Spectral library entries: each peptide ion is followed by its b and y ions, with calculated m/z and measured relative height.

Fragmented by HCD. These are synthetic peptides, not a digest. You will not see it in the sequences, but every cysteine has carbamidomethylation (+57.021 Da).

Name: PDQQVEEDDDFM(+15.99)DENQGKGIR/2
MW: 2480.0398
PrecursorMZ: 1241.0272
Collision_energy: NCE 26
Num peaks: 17
175.119 23 y1
341.146 8 b3
345.224 43 y3
469.204 27 b4
530.341 10 y5
568.273 36 b5
697.315 25 b6
772.442 19 y7
826.358 17 b7
901.485 70 y8
941.385 40 b8
1016.512 6 y9
1056.412 38 b9
1134.987 100 y19++
1171.439 38 b10
1310.616 33 y11
1580.569 18 b13

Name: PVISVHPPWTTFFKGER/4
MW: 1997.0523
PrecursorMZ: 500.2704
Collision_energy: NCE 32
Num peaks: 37
175.119 11 y1
197.128 31 b2
245.143 2 y4++
310.213 10 b3
317.190 9 b6++
318.677 7 y5++
361.183 26 y3
365.716 1 b7++
392.211 6 y6++
397.245 6 b4
423.552 7 y10+++
442.735 4 y7++
455.903 47 y11+++
489.278 24 y4
493.259 4 y8++
496.313 3 b5
501.589 12 y12+++
507.282 2 b9++
534.612 2 y13+++
563.623 9 y14+++
586.298 10 y9++
601.318 37 y15+++
608.330 2 b11++
633.372 11 b6
634.340 11 y16+++
634.825 35 y10++
636.346 24 y5
683.351 100 y11++
751.881 8 y12++
783.415 10 y6
801.415 2 y13++
844.931 9 y14++
884.462 8 y7
985.510 10 y8
1171.589 3 y9
1268.642 3 y10
1365.695 5 y11

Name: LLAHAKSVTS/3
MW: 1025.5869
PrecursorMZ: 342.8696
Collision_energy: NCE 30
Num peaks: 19
106.050 100 y1
207.098 61 y2
218.139 3 b4++
227.175 26 b2
298.213 2 b3
306.166 1 y3
361.221 4 b7++
365.198 70 y7++
400.717 26 y8++
410.756 1 b8++
435.271 8 b4
457.259 12 y9++
506.309 11 b5
521.293 10 y5
592.330 18 y6
634.404 2 b6
721.436 3 b7
729.389 6 y7
800.426 1 y8

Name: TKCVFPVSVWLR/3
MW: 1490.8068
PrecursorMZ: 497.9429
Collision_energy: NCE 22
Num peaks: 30
175.119 2 y1
230.150 2 b2
237.645 2 y3++
245.128 1 b4++
287.179 6 y4++
288.203 5 y2
318.662 6 b5++
330.695 5 y5++
367.189 54 b6++
390.181 1 b3
416.723 15 b7++
428.756 31 y7++
460.239 7 b8++
474.282 37 y3
489.249 9 b4
502.290 5 y8++
509.773 1 b9++
573.351 18 y4
602.813 1 b10++
631.839 1 y10++
636.317 25 b5
660.383 100 y5
695.887 1 y11++
733.370 3 b6
759.451 12 y6
832.439 8 b7
856.504 23 y7
919.471 5 b8
1003.572 1 y8
1018.539 2 b9

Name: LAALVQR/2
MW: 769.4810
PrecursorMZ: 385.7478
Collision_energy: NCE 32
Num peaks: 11
175.119 20 y1
185.128 50 b2
256.166 16 b3
258.169 1 y4++
293.687 1 y5++
303.178 11 y2
369.250 1 b4
402.246 33 y3
515.330 29 y4
586.367 100 y5
657.404 63 y6

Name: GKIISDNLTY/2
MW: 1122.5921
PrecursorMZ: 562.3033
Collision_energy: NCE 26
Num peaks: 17
182.081 100 y1
186.124 19 b2
283.129 65 y2
299.208 15 b3
364.701 2 b7++
396.213 4 y3
412.292 29 b4
421.243 6 b8++
471.766 23 b9++
499.324 8 b5
614.351 4 b6
625.283 3 y5
712.315 19 y6
728.394 23 b7
841.478 55 b8
938.483 1 y8
942.525 45 b9